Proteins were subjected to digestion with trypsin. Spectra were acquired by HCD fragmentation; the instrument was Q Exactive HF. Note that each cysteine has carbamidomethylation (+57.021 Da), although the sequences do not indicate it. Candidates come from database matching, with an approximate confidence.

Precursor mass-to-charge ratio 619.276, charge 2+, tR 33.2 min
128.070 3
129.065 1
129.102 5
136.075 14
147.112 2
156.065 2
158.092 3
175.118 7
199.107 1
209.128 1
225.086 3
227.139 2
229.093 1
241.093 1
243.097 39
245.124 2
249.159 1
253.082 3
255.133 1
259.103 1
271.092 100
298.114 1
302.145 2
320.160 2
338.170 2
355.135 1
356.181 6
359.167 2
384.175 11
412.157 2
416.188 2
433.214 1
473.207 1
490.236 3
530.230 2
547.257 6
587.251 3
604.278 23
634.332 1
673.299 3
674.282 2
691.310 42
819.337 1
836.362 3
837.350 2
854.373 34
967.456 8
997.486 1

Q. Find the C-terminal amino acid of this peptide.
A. R, that is, arginine.

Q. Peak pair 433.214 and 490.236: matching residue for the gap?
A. They sit 57.022 apart, and that matches glycine (G) (residue mass 57.021).

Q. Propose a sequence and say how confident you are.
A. [+26.0157]-EDIYSGGGGGGSR
Probability: 90%
Other candidates: none close

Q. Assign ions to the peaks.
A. 128.07 = a1+, 136.08 = Imm-Y, 156.07 = b1+, 158.09 = y1-NH3+, 175.12 = y1+, 229.09 = int. GGGG, 243.10 = a2+, 245.12 = y2-NH3+, 253.08 = b2-H2O+, 259.10 = int. SGGG, 271.09 = b2+, 302.15 = y3-NH3+, 356.18 = a3+, 359.17 = y4-NH3+, 384.18 = b3+, 416.19 = y5-NH3+, 433.21 = y5+, 473.21 = y6-NH3+, 490.24 = y6+, 530.23 = y7-NH3+, 547.26 = y7+, 587.25 = y8-NH3+, 604.28 = y8+, 673.30 = y9-H2O+, 674.28 = y9-NH3+, 691.31 = y9+, 836.36 = y10-H2O+, 837.35 = y10-NH3+, 854.37 = y10+, 967.46 = y11+

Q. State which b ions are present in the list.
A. b1, b2 and b3.

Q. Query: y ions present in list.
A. y1, y5, y6, y7, y8, y9, y10 and y11.